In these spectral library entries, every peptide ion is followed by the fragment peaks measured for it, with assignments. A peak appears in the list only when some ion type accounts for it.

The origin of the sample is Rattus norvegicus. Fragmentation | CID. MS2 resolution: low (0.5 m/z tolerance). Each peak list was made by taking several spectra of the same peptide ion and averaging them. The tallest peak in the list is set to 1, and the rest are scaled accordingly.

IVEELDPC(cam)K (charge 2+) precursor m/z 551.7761
- 185.20[0.097] a2
- 213.10[0.178] b2
- 342.30[0.055] b3
- 404.20[0.487] y3
- 405.30[0.073] y3 13C
- 445.70[0.053] y7^2
- 453.10[0.019] b4-18
- 471.30[0.075] b4
- 519.30[0.375] y4
- 520.20[0.095] y4 13C
- 542.60[0.096] parent-18^2
- 566.30[0.022] b5-18
- 584.20[0.163] b5
- 585.20[0.044] b5 13C
- 614.30[0.029] y5-18
- 632.30[0.152] y5
- 633.30[0.057] y5 13C
- 699.30[0.243] b6
- 700.30[0.076] b6 13C
- 761.30[0.214] y6
- 762.40[0.073] y6 13C
- 872.30[0.065] y7-18
- 890.30[1.000] y7
- 891.40[0.368] y7 13C
- 956.30[0.062] b8
- 957.30[0.037] b8 13C
- 989.50[0.033] y8
Estimated confidence: 0.99

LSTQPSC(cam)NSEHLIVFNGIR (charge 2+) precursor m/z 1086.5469
- 459.40[0.101] y4
- 606.30[0.372] y5
- 607.40[0.118] y5 13C
- 705.40[0.574] y6
- 706.40[0.178] y6 13C
- 818.50[0.318] y7
- 819.50[0.166] y7 13C
- 872.20[1.000] y15^2
- 931.60[0.178] y8
- 932.60[0.082] y8 13C
- 977.70[0.086] y17-18^2
- 986.40[0.117] y17^2
- 1030.30[0.067] y18^2
- 1068.70[0.514] y9
- 1197.60[0.075] y10
- 1241.50[0.109] b11
- 1242.50[0.071] b11 13C
- 1284.60[0.108] y11
- 1285.60[0.064] y11 13C
- 1337.50[0.063] b12-17
- 1354.50[0.187] b12
- 1355.50[0.128] b12 13C
- 1398.70[0.114] y12
- 1399.80[0.060] y12 13C
- 1450.70[0.064] b13-17
- 1467.70[0.392] b13
- 1468.60[0.216] b13 13C
- 1558.70[0.052] y13
- 1566.70[0.278] b14
- 1567.70[0.194] b14 13C
- 1713.80[0.074] b15
- 1742.80[0.313] y15
- 1743.80[0.259] y15 13C
- 1827.80[0.046] b16
Estimated confidence: 0.99

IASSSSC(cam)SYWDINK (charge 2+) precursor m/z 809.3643
- 359.30[0.211] b4
- 489.30[0.295] y4
- 543.20[0.209] y8^2
- 675.30[0.460] y5
- 800.60[0.925] parent-18^2
- 925.40[0.148] y7
- 943.30[0.480] b9
- 944.40[0.170] b9 13C
- 1111.30[0.303] b10-18
- 1112.40[0.169] b10-18 13C
- 1129.30[0.353] b10
- 1130.40[0.150] b10 13C
- 1172.20[0.363] y9
- 1173.30[0.144] y9 13C
- 1259.30[0.417] y10
- 1260.30[0.163] y10 13C
- 1471.40[1.000] b13
- 1472.40[0.429] b13 13C
Estimated confidence: 0.99

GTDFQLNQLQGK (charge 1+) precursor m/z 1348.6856
- 687.30[0.223] y6
- 800.40[0.198] y7
- 904.40[0.091] b8
- 999.40[0.211] b9-18
- 1017.50[0.188] b9
- 1018.50[0.045] b9 13C
- 1058.50[0.083] y9-17
- 1075.50[0.912] y9
- 1076.40[0.127] y9 13C
- 1127.40[0.175] b10-18
- 1145.40[0.167] b10
- 1190.50[0.146] y10
- 1202.50[0.084] b11
- 1203.40[0.039] b11 13C
- 1330.50[0.700] parent-18
- 1331.50[1.000] parent-17
Estimated confidence: 0.99

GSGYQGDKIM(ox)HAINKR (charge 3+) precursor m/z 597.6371
- 369.80[0.161] y6^2
- 417.30[0.072] y3
- 549.70[0.812] y14^3
- 564.10[0.791] y9^2
- 579.00[0.317] y15^3
- 631.40[0.244] b12^2
- 649.90[1.000] y11^2
- 665.30[0.100] b7
- 713.90[0.376] y12^2
- 738.50[0.197] y6
- 795.40[0.162] y13^2
- 809.00[0.309] b15^2
- 824.10[0.278] y14^2
Estimated confidence: 0.99